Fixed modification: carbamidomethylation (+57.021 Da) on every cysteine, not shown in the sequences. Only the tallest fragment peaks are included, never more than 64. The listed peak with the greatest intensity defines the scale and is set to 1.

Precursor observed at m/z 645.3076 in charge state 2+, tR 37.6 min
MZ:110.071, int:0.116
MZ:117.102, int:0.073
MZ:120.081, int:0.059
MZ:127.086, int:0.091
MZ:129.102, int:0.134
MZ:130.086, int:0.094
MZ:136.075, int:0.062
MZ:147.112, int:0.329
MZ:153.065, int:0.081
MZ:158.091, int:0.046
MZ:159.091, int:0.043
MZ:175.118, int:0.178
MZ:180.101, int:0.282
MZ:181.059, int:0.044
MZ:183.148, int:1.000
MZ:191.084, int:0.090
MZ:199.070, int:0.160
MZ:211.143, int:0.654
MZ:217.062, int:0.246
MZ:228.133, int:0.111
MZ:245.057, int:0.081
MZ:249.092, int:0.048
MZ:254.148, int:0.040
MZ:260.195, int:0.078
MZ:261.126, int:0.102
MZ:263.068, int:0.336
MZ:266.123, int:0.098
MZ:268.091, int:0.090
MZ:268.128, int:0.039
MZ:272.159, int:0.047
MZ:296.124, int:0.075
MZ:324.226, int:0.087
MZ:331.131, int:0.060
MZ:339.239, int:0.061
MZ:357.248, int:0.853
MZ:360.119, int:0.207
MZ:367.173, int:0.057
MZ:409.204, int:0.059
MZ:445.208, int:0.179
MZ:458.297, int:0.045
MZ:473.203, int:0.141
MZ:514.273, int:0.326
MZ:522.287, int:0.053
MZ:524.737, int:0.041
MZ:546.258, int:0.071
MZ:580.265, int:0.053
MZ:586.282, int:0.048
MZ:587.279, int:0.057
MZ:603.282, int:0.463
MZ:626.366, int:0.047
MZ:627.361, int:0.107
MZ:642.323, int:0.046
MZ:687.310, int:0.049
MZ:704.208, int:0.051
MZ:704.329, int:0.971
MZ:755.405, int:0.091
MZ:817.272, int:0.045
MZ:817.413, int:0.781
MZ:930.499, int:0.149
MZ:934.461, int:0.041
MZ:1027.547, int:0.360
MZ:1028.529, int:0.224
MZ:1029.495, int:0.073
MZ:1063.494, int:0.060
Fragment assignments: y1-NH3 (158.091), y1 (175.118), b2-CH4SO (199.070), b2-H2O (245.057), ITG-H2O internal (254.148), b2 (263.068), ITG internal (272.159), b3-CH4SO (296.124), PII internal (324.226), b3 (360.119), y8 2+ (409.204), a4 (445.208), b4 (473.203), y10 2+ (514.273), b5-CH4SO (522.287), y5 (546.258), b5 (586.282), y6 (603.282), y7-NH3 (687.310), y7 (704.329), y8 (817.413), y9 (930.499), y10 (1027.547)
Candidates:
1. M(ox)DPIITGGGQER (prob. 99%)
Mods: oxidation on M1; Chemical formula: C52H88N16O20S; Theoretical neutral mass: 1288.6082 Da; Error: -5.8 ppm; Matched intensity: 45%; Backbone bonds with an ion: 7 of 11; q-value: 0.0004; Source protein: Cysteine desulfurase, mitochondrial (DASC09_043380, A0AAV5QQF2); Residues: 293-304; Measured neutral mass: 1288.601 Da; Order not shown by the fragments: M1-D2, G8-E11

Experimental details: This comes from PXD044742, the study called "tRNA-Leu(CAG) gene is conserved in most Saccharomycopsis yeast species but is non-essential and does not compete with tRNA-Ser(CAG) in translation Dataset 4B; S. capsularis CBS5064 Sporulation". The origin of the sample is Saccharomycopsis capsularis. Recorded for this sample: strain: CBS 5064; material: cells; treatment: sporulation conditions; medium: YM agar; time: 24 days at 25 °C. Digestion protease: trypsin. Acquired on Q Exactive with HCD.